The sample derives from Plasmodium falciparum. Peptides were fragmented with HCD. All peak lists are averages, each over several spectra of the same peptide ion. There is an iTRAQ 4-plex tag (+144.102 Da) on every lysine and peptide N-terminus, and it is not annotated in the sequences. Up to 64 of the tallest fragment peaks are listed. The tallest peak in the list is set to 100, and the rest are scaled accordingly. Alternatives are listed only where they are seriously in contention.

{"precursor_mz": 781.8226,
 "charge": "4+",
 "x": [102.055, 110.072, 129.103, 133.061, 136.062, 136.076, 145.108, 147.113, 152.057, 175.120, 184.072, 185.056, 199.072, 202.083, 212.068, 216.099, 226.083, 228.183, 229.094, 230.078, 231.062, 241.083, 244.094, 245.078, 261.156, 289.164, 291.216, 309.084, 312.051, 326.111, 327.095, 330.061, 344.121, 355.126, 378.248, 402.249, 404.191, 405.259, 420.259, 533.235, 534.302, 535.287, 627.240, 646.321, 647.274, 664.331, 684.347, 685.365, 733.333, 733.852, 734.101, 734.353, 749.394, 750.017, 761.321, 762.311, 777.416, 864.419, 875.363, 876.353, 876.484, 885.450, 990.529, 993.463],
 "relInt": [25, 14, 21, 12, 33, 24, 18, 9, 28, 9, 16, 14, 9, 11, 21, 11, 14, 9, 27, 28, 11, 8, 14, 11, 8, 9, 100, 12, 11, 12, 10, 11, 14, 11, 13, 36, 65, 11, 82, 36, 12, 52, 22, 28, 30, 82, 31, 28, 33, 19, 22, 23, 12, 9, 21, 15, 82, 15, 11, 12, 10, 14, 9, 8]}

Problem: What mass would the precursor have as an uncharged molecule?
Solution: First m/z − 1.00728, then × 4: 3123.261 Da.

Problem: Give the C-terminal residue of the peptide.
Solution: Lysine (K).

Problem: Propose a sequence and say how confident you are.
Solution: GSDENNNNDDDDNNNNNDNVIEDEK (prob. 0.99)

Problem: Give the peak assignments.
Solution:
| m/z | ion |
|---|---|
| 102.055 | imm(E) |
| 145.108 | tag ion |
| 202.083 | ND-28 internal |
| 216.099 | EN-28 internal |
| 226.083 | EN-18 internal |
| 229.094 | NN internal |
| 230.078 | ND internal |
| 231.062 | DD internal |
| 244.094 | EN internal |
| 245.078 | DE internal |
| 289.164 | b2 |
| 291.216 | y1 |
| 344.121 | NND internal |
| 402.249 | y2-18 |
| 404.191 | b3 |
| 420.259 | y2 |
| 533.235 | b4 |
| 535.287 | y3 |
| 646.321 | y4-18 |
| 647.274 | b5 |
| 664.331 | y4 |
| 733.333 | a6 |
| 761.321 | b6 |
| 777.416 | y5 |
| 875.363 | b7 |
| 876.353 | b7 isotope |
| 876.484 | y6 |
| 990.529 | y7 |

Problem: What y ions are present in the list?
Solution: y1, y2, y3, y4, y5, y6 and y7.

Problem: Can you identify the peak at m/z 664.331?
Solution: m/z 664.331, ion y4, the last 4 residues (EDEK), charge 1+.

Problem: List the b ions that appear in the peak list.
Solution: b2, b3, b4, b5, b6 and b7.